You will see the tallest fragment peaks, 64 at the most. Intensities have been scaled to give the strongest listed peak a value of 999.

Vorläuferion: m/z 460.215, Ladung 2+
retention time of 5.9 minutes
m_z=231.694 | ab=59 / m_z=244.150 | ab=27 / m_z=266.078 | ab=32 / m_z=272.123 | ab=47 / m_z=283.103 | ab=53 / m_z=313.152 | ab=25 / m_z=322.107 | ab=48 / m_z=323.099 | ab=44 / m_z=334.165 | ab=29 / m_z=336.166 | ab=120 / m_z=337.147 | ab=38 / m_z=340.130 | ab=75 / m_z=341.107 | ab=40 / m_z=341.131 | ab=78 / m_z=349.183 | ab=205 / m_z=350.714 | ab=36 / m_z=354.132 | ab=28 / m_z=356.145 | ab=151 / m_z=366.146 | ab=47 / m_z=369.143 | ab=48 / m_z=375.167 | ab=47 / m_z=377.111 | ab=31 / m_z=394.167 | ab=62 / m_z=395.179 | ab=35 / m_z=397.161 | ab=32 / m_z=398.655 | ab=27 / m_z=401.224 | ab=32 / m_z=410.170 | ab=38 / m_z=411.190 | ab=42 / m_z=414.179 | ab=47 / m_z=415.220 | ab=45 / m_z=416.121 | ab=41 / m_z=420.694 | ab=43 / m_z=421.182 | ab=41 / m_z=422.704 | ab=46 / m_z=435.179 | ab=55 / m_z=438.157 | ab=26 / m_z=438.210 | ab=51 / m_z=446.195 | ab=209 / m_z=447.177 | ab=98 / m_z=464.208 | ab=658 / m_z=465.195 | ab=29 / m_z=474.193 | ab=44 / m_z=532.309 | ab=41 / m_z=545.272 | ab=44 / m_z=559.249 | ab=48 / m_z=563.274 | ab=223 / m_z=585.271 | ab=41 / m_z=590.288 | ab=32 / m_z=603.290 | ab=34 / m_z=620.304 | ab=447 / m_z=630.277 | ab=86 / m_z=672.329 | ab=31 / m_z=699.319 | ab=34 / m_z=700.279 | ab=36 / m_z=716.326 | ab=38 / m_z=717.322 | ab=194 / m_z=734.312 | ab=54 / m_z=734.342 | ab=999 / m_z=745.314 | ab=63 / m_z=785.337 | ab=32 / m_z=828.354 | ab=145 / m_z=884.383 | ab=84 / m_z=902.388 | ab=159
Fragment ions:
* 272.123 = int GVD
* 283.103 = b3-NH3
* 340.130 = b4-NH3
* 349.183 = y3
* 422.704 = y8-H2O 2+
* 438.210 = b5-H2O
* 446.195 = y4-H2O
* 447.177 = y4-NH3
* 464.208 = y4
* 545.272 = y5-H2O
* 563.274 = y5
* 620.304 = y6
* 716.326 = y7-H2O
* 717.322 = y7-NH3
* 734.342 = y7
* 745.314 = b8
Rank 1: GQNGVDSSR, 0.99
Mods: none
Chemical formula: C34H58N14O16
Calculated monoisotopic mass: 918.4155 Da
Share of listed intensity explained: 59%
Bond coverage: 6 of 8
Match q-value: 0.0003
Protein's organism: Caulobacter vibrioides
Order taken from the database: G1-Q2

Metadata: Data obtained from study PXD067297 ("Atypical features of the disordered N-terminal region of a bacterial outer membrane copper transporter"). The sample comes from Caulobacter vibrioides NA1000. Sample conditions: strain: NA1000; medium: PYE. Protease for the digest: trypsin. Mass spectrometer used: timsTOF Pro.